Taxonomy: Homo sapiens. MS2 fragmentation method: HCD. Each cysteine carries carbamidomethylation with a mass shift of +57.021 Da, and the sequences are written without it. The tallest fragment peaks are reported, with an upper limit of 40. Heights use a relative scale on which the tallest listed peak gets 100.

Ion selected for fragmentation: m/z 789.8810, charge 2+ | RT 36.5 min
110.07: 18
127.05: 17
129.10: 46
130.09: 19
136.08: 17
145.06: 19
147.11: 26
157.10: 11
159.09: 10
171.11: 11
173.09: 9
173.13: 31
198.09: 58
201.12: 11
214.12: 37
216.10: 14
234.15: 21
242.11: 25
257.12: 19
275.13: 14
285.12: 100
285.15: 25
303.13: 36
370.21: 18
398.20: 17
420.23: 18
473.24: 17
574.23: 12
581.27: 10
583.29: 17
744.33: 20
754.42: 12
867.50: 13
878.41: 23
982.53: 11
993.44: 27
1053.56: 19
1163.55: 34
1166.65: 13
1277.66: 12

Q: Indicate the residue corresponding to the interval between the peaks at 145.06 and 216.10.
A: The peaks are 71.04 apart, matching alanine (A) with residue mass 71.04.

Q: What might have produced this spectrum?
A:
1. (carb)-TASLGIDGTHYWSK: very strong

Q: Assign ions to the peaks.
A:
ion	m/z
immonium H	110.07
y1-H2O	129.10
y1-NH3	130.09
immonium Y	136.08
b1	145.06
y1	147.11
immonium W	159.09
int(LG)	171.11
int(SL-CO)	173.13
b2-H2O	198.09
int(SL)	201.12
b2	216.10
y2	234.15
a3	275.13
b3-H2O	285.12
b3	303.13
b4-H2O	398.20
y3	420.23
b5	473.24
y4	583.29
y7	878.41
y8	993.44
y10	1163.55

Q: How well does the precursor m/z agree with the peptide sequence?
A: The deviation from the calculated m/z of 789.8810 is 0.0 ppm.